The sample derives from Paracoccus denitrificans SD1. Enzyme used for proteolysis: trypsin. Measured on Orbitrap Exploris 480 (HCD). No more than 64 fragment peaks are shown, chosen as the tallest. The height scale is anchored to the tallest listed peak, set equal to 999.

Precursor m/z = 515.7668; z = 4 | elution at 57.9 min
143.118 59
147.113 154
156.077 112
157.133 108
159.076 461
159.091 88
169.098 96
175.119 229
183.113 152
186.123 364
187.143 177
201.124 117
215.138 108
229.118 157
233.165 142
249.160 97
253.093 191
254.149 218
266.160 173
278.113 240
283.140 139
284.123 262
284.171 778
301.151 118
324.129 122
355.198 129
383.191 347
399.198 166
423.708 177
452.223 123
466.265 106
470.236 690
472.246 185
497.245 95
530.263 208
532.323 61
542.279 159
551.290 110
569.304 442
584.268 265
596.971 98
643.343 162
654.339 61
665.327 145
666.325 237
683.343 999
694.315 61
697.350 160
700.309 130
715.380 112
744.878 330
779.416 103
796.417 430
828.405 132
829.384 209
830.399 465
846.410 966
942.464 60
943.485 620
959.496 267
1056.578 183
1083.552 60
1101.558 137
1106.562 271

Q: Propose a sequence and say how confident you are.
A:
- GTLDGKPGEVFIYNVADHK, firm, 99%

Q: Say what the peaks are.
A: y6 = 683.34 | y7 = 846.41 | y2 = 284.17 | y4 = 470.24 | b2 = 159.08 | y5 = 569.30 | internal GK = 186.12 | internal PGEV = 383.19 | y13^2+ = 744.88 | y9 = 1106.56 | y8 = 959.50 | internal PGE = 284.12 | internal YN = 278.11 | y6-17 = 666.33 | b3-18 = 254.15 | y7-17 = 829.38 | internal PGEVF = 530.26 | internal DH = 253.09 | internal TL-28 = 187.14 | y7^2+ = 423.71 | y2-18 = 266.16 | y3 = 399.20 | internal PGEVFI = 643.34 | b11-18^2+ = 542.28 | internal LD = 229.12 | y1 = 147.11 | b11 = 1101.56 | y7-18 = 828.41 | y4-18 = 452.22 | internal ADH = 324.13 | internal DGK = 301.15 | internal LD-28 = 201.12 | internal TL = 215.14 | y16^3+ = 596.97 | b11-18 = 1083.55 | y8-17 = 942.46